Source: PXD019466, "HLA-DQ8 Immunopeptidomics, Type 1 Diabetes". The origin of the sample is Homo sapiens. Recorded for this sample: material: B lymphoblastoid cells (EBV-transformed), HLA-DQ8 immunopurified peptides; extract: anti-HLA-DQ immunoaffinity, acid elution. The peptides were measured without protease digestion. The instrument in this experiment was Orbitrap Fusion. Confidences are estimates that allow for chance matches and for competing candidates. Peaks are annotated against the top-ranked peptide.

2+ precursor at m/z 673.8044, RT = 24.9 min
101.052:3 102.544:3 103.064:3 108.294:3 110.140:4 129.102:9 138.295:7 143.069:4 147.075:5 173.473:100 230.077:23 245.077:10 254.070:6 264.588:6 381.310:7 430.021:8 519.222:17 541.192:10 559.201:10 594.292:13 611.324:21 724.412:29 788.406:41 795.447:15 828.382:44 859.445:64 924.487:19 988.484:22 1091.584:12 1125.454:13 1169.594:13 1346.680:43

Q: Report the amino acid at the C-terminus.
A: It is glutamine (Q).

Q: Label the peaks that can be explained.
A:
m/z 147.075: y1
m/z 519.222: y4
m/z 788.406: y6
m/z 859.445: y7
m/z 988.484: y8
m/z 230.077: b3
m/z 559.201: b6
m/z 828.382: b8
m/z 611.324: y5-CH4SO
m/z 724.412: y6-CH4SO
m/z 795.447: y7-CH4SO
m/z 924.487: y8-CH4SO
m/z 541.192: b6-H2O
m/z 245.077: int DE

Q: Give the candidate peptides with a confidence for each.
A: GGDEEAIRPQM(ox)Q
Probability correct: 99%

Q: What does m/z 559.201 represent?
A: m/z 559.201 represents b6, namely the first 6 residues (GGDEEA), charge 1+.

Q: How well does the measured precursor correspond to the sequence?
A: From the calculated m/z, 673.8039, an error of +0.8 ppm follows.

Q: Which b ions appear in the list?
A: b3, b6 and b8.

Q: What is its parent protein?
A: Endothelin-converting enzyme 1 (ECE1, P42892), residues 294 to 305.